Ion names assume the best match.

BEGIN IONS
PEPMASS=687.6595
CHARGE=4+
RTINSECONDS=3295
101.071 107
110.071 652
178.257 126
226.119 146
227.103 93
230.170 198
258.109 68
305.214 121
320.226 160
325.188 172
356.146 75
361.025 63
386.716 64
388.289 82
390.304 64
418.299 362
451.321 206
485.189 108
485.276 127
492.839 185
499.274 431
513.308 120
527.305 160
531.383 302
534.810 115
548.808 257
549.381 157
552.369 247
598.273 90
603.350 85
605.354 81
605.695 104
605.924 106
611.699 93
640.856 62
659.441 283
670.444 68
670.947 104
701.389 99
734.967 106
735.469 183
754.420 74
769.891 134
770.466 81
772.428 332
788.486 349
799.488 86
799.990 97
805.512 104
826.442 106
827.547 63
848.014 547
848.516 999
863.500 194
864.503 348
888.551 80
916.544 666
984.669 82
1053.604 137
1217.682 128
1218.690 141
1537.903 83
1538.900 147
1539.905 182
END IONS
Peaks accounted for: y1 (451.321), y2 (552.369), y3 (984.669), y3²⁺ (492.839), y4²⁺ (549.381), y5²⁺ (605.924), y6²⁺ (670.444), y7²⁺ (734.967), y8²⁺ (799.488), y9²⁺ (848.014), b1 (418.299), b2 (531.383), b3 (659.441), b4 (788.486), b5 (916.544), b6 (1053.604), b6²⁺ (527.305), a1 (390.304), a5 (888.551), internal PE (227.103), internal QE (258.109), internal PEE (356.146), internal PEEE (485.189), internal PEEEL (598.273), Imm-Q (101.071), Imm-H (110.071), tag ion (305.214), y6²⁺ 13C (670.947), y7²⁺ 13C (735.469), y8²⁺ 13C (799.990), y9²⁺ 13C (848.516)
Top candidate: [TMTpro]-LIQEQHPEEELIK[TMTpro]TK[TMTpro] (0.99)
Mods: a TMTpro tag on the N-terminus, a TMTpro tag on K13 and a TMTpro tag on K15
Molecular formula: C105[13C]21H210N24[15N]6O36
Mass error: +1.4 ppm
Intensity explained: 59%
Cleavages seen: 14 of 14
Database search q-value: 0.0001
Protein's organism: Mus musculus
Neutral mass: 2746.609 Da

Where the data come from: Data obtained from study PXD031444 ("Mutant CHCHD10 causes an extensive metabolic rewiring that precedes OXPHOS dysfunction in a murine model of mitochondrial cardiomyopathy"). Species of origin: Mus musculus. Recorded for this sample: material: heart. Enzyme used for proteolysis: trypsin. The measurements used Orbitrap Fusion Lumos as the mass spectrometer and HCD for fragmentation.